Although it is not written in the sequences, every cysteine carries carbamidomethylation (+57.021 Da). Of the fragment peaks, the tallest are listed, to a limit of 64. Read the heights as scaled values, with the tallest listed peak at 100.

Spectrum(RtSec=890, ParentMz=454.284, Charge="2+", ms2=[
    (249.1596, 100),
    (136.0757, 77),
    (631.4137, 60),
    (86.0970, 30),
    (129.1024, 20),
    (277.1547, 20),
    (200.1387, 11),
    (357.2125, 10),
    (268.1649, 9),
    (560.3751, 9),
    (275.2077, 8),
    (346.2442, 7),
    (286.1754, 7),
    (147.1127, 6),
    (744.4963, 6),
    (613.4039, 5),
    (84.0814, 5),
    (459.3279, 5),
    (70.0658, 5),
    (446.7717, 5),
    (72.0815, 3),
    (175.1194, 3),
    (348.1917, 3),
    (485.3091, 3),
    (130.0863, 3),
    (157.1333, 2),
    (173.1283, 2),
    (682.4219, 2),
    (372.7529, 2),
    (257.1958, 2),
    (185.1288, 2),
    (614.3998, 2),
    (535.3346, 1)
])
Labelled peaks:
- y1 +K, 147.1127
- y2 +K, 275.2077
- y3 +A, 346.2442
- y4 +I, 459.3279
- y5 +T, 560.3751
- y6 +A, 631.4137
- y7 +I, 744.4963
- y7 2+, 372.7529
- b2 +YI, 277.1547
- b3 +A, 348.1917
- y1-H2O, 129.1024
- y1-NH3, 130.0863
- y2-H2O, 257.1958
- y6-H2O, 613.4039
- a2, 249.1596
- internal IA-CO, 157.1333
- internal IA, 185.1288
- internal AK, 200.1387
- internal IAT-H2O, 268.1649
- internal IAT, 286.1754
- internal ATIA, 357.2125
- K-NH3 immonium, 84.0814
- L/I immonium, 86.0970
- Y immonium, 136.0757
Suggested sequence: YIATIAKK (prob. 0.99)
Theoretical neutral mass: 906.5539 Da
Cleavages seen: 7 of 7
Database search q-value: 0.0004
Neutral mass: 906.553 Da
Stretches of unproven order: none

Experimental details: The enzyme used for digestion was trypsin. Acquisition was done on Q Exactive HF.